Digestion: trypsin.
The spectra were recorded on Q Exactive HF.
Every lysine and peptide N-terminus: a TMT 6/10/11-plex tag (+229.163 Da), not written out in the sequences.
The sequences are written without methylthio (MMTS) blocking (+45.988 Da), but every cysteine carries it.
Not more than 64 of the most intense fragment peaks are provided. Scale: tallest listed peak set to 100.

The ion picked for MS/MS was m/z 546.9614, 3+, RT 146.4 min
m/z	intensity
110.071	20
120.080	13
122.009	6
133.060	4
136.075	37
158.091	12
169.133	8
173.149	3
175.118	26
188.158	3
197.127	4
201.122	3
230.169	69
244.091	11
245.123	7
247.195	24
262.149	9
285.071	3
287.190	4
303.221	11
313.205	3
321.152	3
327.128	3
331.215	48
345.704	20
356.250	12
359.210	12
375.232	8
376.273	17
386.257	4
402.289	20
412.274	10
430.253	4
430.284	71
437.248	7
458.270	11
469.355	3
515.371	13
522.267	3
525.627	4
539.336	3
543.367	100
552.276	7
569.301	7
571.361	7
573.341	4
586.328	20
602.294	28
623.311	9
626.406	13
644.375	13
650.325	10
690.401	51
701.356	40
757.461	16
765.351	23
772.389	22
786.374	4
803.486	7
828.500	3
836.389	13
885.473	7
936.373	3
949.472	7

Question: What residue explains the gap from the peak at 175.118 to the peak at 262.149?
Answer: The separation is 87.031, consistent with serine (S) at residue mass 87.032.

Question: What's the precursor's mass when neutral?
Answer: Computed: 1637.862 Da. Method: (m/z − 1.00728) × 3.

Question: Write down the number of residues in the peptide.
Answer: It contains 12 residues.

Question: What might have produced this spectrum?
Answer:
1. TVLM(+15.99)LADQM(+15.99)ISR	very strong, 99%

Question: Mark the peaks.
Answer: y1-NH3 at 158.091 | y1 at 175.118 | internal-IS at 201.122 | intact tag at 230.169 | internal-DQ at 244.091 | y2-NH3 at 245.123 | y2 at 262.149 | a1 at 303.221 | b1 at 331.215 | y3 at 375.232 | a2 at 402.289 | b2-H2O at 412.274 | b2 at 430.284 | y4-CH4SO at 458.270 | a3 at 515.371 | y4 at 522.267 | parent-CH4SO(3+) at 525.627 | b3 at 543.367 | y5-CH4SO at 586.328 | b4-CH4SO at 626.406 | y5 at 650.325 | b4 at 690.401 | y6-CH4SO at 701.356 | y6 at 765.351 | y7-CH4SO at 772.389 | b5 at 803.486 | y7 at 836.389 | y8-CH4SO at 885.473 | y8 at 949.472
Apparently also in the isolation window: EITALAPSTM(+15.99)K, charge 3, m/z 545.98; its peaks: y1 at 376.273 | b3 at 573.341 | b4 at 644.375 | b5 at 757.461 | b6 at 828.500